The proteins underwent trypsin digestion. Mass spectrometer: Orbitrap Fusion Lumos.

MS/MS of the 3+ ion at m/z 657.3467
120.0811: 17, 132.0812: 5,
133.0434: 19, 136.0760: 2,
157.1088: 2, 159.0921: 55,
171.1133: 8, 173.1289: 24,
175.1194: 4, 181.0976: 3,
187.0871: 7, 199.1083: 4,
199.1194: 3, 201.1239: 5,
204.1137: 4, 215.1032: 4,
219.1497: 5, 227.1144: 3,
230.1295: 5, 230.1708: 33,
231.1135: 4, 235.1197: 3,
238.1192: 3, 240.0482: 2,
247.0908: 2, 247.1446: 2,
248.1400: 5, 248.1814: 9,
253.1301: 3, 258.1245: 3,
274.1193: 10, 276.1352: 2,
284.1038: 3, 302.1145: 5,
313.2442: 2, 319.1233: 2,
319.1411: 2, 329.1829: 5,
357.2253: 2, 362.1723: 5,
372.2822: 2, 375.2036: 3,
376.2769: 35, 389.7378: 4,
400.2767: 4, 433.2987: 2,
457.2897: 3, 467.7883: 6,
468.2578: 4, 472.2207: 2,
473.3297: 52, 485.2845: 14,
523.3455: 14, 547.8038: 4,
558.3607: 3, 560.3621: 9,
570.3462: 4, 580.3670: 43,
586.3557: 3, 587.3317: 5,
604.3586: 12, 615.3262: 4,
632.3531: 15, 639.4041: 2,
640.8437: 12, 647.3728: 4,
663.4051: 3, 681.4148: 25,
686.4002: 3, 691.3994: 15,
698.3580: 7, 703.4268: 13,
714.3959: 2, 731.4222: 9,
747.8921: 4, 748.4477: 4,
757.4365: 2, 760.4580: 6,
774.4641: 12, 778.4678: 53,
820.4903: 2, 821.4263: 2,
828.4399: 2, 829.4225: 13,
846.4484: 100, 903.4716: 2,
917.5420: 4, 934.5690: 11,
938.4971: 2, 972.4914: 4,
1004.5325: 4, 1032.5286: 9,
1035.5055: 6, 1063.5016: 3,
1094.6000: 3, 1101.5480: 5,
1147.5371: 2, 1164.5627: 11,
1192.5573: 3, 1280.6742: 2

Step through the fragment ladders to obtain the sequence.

The neutral mass is 1969.018 Da for the 3+ precursor at m/z 657.3467.

y ions, from the C-terminus, starting at water plus a proton (19.018):
y1 376.2769: +357.2591 = K(+229.16)
y2 523.3455: +147.0686 = F
y3 580.3670: +57.0215 = G
y4 681.4148: +101.0478 = T
y5 778.4678: +97.0530 = P
y6 938.4971: +160.0293 = C(+57.02)
Difference between MH+ and the last y ion: 1031.53 = unidentified residues

b ladder from the N-terminus, baseline proton = 1.007:
b? 357.2253: +356.2180 = unidentified residues
b? 485.2845: +128.0592 = Q
b? 632.3531: +147.0686 = F
b? 731.4222: +99.0691 = V
b? 846.4484: +115.0262 = D
b? 1032.5286: +186.0802 = W
b? 1192.5573: +160.0287 = C(+57.02)

That gives [gap 356.2180]QFVDWC[+57.0215]PTGFK[+229.1629]; these steps do not settle the rest.

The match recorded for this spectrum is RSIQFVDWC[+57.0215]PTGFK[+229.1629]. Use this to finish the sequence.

356.2180: RSI, 356.217 by calculation
Whole peptide: calculated 1969.008 Da, measured 1969.018.

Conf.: 0.99
Fragment matches:
m/z 376.28: y1
m/z 523.35: y2
m/z 580.37: y3
m/z 681.41: y4
m/z 778.47: y5
m/z 389.74: y5^2+
m/z 938.50: y6
m/z 357.23: b3
m/z 485.28: b4
m/z 632.35: b5
m/z 731.42: b6
m/z 846.45: b7
m/z 1032.53: b8
m/z 1192.56: b9
m/z 663.41: y4-H2O
m/z 760.46: y5-H2O
m/z 227.11: b2-NH3
m/z 468.26: b4-NH3
m/z 615.33: b5-NH3
m/z 714.40: b6-NH3
m/z 828.44: b7-H2O
m/z 829.42: b7-NH3
m/z 457.29: a4
m/z 604.36: a5
m/z 703.43: a6
m/z 1004.53: a8
m/z 1164.56: a9
m/z 171.11: int PT-CO
m/z 173.13: int SI-CO
m/z 181.10: int PT-H2O
m/z 199.11: int PT
m/z 201.12: int SI
m/z 215.10: int VD
m/z 219.15: int FV-CO
m/z 247.14: int FV
m/z 248.14: int QF-CO
m/z 274.12: int DW-CO
m/z 276.14: int QF
m/z 302.11: int DW
m/z 329.18: int SIQ
m/z 362.17: int FVD
m/z 375.20: int QFV
m/z 120.08: F immonium
m/z 133.04: C(cam) immonium
m/z 159.09: W immonium
m/z 230.17: tag ion